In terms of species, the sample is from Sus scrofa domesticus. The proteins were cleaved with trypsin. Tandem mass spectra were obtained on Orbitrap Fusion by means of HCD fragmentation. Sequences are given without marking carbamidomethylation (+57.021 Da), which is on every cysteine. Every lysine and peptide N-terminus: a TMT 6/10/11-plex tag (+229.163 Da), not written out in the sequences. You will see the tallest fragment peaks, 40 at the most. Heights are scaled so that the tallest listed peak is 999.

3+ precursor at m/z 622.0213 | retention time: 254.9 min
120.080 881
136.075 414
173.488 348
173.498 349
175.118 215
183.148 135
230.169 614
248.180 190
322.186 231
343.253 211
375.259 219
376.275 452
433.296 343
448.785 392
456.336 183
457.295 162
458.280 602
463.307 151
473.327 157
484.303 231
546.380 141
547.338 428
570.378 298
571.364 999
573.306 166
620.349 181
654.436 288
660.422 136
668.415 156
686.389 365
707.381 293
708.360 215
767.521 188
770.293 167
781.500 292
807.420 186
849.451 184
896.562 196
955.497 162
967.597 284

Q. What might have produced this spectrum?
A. IN(deam)LPIQTFSALNFR [98%]

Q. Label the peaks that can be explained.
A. F immonium (120.08) | y_1 (175.12) | tag ion (230.17) | y_2 (322.19) | b_1 (343.25) | b_2 (458.28) | b_3 (571.36) | y_5 (620.35) | b_4 (668.42) | y_6 (707.38) | b_5 (781.50) | y_8 (955.50)

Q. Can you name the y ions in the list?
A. y1, y2, y5, y6 and y8.

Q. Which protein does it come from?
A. Desmin (DES, P02540), residues 417 to 430; it is shared, with other genes numbering 1.